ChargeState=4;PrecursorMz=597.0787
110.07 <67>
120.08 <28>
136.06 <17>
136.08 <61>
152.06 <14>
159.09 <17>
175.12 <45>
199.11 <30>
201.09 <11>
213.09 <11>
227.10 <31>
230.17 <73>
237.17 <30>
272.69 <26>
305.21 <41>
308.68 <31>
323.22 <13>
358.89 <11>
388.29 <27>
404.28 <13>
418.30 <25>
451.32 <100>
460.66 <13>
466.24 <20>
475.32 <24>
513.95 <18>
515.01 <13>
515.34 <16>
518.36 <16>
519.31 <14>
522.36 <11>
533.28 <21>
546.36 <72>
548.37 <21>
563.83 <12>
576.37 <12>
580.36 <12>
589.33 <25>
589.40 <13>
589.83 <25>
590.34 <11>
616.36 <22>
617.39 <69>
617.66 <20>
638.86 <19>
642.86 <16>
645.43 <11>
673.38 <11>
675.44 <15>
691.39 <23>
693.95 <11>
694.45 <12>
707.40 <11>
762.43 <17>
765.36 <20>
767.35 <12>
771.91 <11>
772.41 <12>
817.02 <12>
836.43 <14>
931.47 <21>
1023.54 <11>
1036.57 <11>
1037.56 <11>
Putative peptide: [+304.2071]-LGAAPEEESAYVAGEK[+304.2071]R (prob. 0.99)
Molecular formula: C92[13C]14H171N23[15N]4O34 | Monoisotopic mass: 2384.2833 Da | Error: +1.0 ppm | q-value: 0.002 | Protein: NSFL1 cofactor p47 (NSFL1C, Q9UNZ2) | Protein positions: 157-173
Labelled peaks: 175.12 y1, 563.83 y7++, 642.86 y9++, 771.91 y11++, 836.43 y12++, 418.30 b1, 475.32 b2, 546.36 b3, 617.39 b4, 590.34 y8-H2O++, 518.36 a3, 589.40 a4, 136.08 imm. Y, 305.21 cleaved tag, 772.41 y11++ isotope

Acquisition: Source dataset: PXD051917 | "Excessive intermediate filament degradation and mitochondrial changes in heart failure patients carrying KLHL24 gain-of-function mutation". The sample originates from Homo sapiens. Peptides were produced with trypsin as the protease. Instrument: Orbitrap Exploris 480; fragmentation: HCD.